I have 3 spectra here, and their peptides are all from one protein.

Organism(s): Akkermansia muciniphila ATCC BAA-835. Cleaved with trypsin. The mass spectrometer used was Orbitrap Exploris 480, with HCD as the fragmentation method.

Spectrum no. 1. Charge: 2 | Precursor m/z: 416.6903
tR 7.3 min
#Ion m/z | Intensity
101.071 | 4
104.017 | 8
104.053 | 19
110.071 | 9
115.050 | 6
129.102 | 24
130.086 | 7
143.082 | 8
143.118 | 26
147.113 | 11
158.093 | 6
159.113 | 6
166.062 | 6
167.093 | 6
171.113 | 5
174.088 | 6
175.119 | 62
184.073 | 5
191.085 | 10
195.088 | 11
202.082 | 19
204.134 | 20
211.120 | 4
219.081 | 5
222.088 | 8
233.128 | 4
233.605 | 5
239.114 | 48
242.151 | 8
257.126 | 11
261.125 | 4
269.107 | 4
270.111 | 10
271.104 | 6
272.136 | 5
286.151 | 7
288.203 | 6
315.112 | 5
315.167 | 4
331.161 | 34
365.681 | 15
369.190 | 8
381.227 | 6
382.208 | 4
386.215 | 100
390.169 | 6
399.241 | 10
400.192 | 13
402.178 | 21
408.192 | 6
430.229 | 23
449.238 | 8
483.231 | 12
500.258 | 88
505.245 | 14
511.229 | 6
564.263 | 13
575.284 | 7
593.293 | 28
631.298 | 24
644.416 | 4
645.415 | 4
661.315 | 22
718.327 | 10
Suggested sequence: GGSMNPNR
Confidence in the match: 99%
Peak annotations: 386.215: y3, 500.258: y4, 175.119: y1, 631.298: y5, 202.082: b3, 104.053: imm. M, 483.231: y4-NH3, 191.085: internal SM-CO, 718.327: y6, 369.190: y3-NH3, 158.093: y1-NH3, 174.088: a3, 115.050: b2, 272.136: y2-NH3, 184.073: b3-H2O, 219.081: internal SM, 315.112: b4-H2O

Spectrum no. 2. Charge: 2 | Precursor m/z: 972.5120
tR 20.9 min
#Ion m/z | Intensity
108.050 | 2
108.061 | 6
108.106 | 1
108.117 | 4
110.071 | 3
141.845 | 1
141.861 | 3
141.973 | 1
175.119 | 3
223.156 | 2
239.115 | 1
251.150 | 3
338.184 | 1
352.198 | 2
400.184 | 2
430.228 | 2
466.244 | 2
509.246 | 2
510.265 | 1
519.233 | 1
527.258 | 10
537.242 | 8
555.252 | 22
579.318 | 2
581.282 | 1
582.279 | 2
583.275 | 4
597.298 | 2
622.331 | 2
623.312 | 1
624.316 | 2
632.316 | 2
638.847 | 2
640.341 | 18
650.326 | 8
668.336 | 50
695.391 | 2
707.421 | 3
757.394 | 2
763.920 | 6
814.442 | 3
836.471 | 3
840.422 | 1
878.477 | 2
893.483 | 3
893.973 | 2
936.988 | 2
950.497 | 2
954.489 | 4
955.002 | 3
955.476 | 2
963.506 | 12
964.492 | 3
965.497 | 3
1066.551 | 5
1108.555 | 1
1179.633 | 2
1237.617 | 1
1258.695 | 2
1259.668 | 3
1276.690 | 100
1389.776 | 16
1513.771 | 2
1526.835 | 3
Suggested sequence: ASGTTHLPLTEEKIQYR
Confidence in the match: 99%
Peak annotations: 1276.690: y10, 668.336: b7, 555.252: b6, 640.341: a7, 1389.776: y11, 963.506: precursor-H2O 2+, 527.258: a6, 650.326: b7-H2O, 537.242: b6-H2O, 763.920: y12 2+, 1066.551: y8, 251.150: internal HL, 814.442: y13 2+, 1526.835: y12, 110.071: imm. H, 965.497: y7, 707.421: y5, 1259.668: y10-NH3, 175.119: y1, 836.471: y6, 893.483: y15 2+, 466.244: y3, 936.988: y16 2+, 695.391: y11 2+, 1179.633: y9, 638.847: y10 2+, 878.477: b9, 352.198: internal THL, 400.184: b5-H2O, 579.318: y4, 223.156: internal HL-CO, 1258.695: y10-H2O, 1237.617: b12, 239.115: internal TH, 1108.555: b11, 338.184: y2

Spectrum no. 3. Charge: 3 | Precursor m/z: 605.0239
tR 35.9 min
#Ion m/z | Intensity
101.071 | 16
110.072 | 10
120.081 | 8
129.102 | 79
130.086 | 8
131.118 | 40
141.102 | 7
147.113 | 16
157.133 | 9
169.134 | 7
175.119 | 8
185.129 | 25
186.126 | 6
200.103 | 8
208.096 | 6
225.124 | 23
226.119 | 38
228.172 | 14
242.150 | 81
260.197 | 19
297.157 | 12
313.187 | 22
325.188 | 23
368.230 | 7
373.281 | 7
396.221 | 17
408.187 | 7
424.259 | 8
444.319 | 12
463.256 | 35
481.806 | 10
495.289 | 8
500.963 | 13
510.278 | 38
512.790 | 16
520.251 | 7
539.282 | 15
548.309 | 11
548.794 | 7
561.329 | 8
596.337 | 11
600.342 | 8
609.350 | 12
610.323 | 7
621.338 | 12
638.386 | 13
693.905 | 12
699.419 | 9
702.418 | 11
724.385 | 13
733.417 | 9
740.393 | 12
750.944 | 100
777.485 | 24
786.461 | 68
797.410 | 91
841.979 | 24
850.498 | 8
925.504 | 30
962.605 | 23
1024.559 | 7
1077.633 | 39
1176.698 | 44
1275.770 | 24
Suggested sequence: IQAPQVVDGKSFVALLK
Confidence in the match: 99%
Peak annotations: 750.944: y14 2+, 242.150: b2, 129.102: y1-H2O, 786.461: y15 2+, 1176.698: y11, 1077.633: y10, 510.278: b10-NH3 2+, 226.119: internal PQ, 185.129: internal AL, 777.485: y7, 1275.770: y12, 841.979: y16-NH3 2+, 962.605: y9, 325.188: internal PQV, 225.124: b2-NH3, 313.187: b3, 260.197: y2, 101.071: imm. Q, 147.113: y1, 539.282: internal PQVVD, 500.963: y14 3+, 638.386: y12 2+, 444.319: y4, 297.157: internal QAP, 693.905: y13-NH3 2+, 702.418: y13 2+, 481.806: y9 2+, 157.133: internal AL-CO, 200.103: internal QA, 424.259: internal PQVV, 130.086: y1-NH3, 850.498: y16 2+, 120.081: imm. F, 373.281: y3, 186.126: internal GK

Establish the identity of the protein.
Sulfatase (Amuc_1755, B2UML7).

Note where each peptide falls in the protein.
ASGTTHLPLTEEKIQYR (151-167), IQAPQVVDGKSFVALLK (428-444), GGSMNPNR (445-452).

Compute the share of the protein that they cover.
Coverage: 42 of 562 residues, 7%.